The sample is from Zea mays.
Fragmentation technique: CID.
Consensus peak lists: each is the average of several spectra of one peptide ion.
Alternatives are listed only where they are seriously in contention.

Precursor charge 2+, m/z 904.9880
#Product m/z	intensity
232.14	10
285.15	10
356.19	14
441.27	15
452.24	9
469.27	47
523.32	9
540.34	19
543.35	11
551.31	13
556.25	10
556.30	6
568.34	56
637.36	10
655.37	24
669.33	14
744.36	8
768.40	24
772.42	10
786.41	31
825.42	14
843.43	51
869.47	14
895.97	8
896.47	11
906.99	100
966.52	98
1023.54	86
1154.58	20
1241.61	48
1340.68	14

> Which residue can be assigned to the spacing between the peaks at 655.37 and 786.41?
Difference 131.04, in line with methionine (M) (residue mass 131.04).

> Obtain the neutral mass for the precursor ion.
That works out to 1807.961 Da: (m/z − 1.00728) × 2.

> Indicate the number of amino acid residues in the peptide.
Residues: 19.

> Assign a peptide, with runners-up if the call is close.
#1 VGQALVSMGPPGGDVLVGR	confident, 99%

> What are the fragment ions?
232.14	y2
543.35	y5
772.42	y8
869.47	y9
966.52	y10
1023.54	y11
1154.58	y12
1241.61	y13
1340.68	y14
285.15	b3
356.19	b4
469.27	b5
568.34	b6
655.37	b7
786.41	b8
843.43	b9
452.24	b5-NH3
551.31	b6-NH3
637.36	b7-H2O
768.40	b8-H2O
825.42	b9-H2O
441.27	a5
540.34	a6
895.97	precursor-H2O^2
896.47	precursor-NH3^2

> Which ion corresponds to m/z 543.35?
The ion y5 accounts for m/z 543.35: the last 5 residues (VLVGR), charge 1+.

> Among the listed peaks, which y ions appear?
y2, y5, y8, y9, y10, y11, y12, y13 and y14.

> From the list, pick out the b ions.
b3, b4, b5, b6, b7, b8 and b9.